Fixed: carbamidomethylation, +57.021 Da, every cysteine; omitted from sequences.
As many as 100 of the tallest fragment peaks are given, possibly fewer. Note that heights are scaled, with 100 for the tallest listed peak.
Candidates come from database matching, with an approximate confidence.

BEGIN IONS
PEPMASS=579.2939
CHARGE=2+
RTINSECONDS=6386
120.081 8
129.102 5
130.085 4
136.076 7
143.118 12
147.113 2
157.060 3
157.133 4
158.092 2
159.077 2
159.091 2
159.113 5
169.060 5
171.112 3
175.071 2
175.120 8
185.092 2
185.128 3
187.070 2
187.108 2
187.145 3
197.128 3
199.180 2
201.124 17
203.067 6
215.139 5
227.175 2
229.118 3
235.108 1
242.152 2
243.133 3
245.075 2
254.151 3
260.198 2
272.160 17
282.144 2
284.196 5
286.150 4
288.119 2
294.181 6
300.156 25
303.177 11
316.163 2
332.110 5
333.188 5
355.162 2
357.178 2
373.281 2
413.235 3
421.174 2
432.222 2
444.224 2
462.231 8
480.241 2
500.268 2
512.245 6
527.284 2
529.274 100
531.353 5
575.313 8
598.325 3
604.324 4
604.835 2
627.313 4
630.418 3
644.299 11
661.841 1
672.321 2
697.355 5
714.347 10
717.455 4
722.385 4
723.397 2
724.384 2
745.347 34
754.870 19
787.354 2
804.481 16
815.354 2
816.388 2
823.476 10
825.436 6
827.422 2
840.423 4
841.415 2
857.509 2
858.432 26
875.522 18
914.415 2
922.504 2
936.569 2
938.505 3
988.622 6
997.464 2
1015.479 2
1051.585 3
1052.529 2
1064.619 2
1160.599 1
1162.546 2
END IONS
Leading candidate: (ac)-SGLLTDPEQR (99%)
Mods: acetylation on the N-terminus
Elemental formula: C48H80N14O19
Theoretical neutral mass: 1156.5724 Da
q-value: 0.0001
Measured neutral mass: 1156.573 Da
Matched peaks: 143.118 is int GL-CO; 158.092 is y1-NH3; 159.077 is a2; 169.060 is b2-H2O; 171.112 is int GL; 175.120 is y1; 187.070 is b2; 187.145 is int LT-CO; 197.128 is int LT-H2O; 199.180 is int LL-CO; 215.139 is int LT; 227.175 is int LL; 272.160 is a3; 282.144 is b3-H2O; 284.196 is int GLL; 286.150 is y2-NH3; 300.156 is b3; 303.177 is y2; 355.162 is int PEQ; 413.235 is b4; 432.222 is y3; 512.245 is y4-NH3; 529.274 is y4; 644.299 is y5; 745.347 is y6; 840.423 is y7-H2O; 858.432 is y7

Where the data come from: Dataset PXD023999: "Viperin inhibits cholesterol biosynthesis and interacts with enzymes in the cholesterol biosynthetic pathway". The sample was prepared from Homo sapiens. Experimental condition: strain: HEK293T; material: cells; genotype: 3x-FLAG-viperin overexpression; treatment: anti-FLAG pull-down; extract: anti-FLAG immunoprecipitation. Proteins were cut into peptides with trypsin. How were the spectra acquired? On Orbitrap Fusion, using HCD.